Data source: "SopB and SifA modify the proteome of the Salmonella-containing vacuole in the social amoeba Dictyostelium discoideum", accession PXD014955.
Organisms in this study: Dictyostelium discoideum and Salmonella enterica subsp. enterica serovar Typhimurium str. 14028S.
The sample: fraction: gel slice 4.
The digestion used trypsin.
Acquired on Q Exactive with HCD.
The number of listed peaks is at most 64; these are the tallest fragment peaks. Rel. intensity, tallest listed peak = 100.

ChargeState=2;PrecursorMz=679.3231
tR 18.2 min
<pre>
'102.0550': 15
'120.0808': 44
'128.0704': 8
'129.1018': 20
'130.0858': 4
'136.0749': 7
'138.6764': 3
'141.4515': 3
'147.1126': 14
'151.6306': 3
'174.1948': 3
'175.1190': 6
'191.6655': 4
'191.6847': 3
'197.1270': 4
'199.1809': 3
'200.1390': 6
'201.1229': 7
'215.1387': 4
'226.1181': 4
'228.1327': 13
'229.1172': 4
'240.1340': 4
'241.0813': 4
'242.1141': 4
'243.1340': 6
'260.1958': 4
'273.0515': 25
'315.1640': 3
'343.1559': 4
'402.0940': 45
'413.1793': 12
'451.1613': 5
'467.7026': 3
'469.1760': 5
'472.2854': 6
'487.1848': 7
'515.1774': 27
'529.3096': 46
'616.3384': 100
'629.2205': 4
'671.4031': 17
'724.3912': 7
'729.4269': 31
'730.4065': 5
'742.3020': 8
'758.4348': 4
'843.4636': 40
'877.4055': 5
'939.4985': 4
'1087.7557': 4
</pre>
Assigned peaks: y1+ +R (175.1190); y4+ +PLS (472.2854); y5+ +G (529.3096); y6+ +S (616.3384); y7+ +I (729.4269); y8+ +N (843.4636); b2+ +C(pyrocam)E (273.0515); b3+ +E (402.0940); b4+ +L (515.1774); b5+ +N (629.2205); b6+ +I (742.3020); a4+ (487.1848); internal LN-CO (200.1390); internal IS (201.1229); internal EL-CO (215.1387); internal LN (228.1327); internal SGP (242.1141); internal EL (243.1340); internal NIS (315.1640); E immonium (102.0550)
Best hit: C(pyrocam)EELNISGPLSR - 75% or none of these - 25%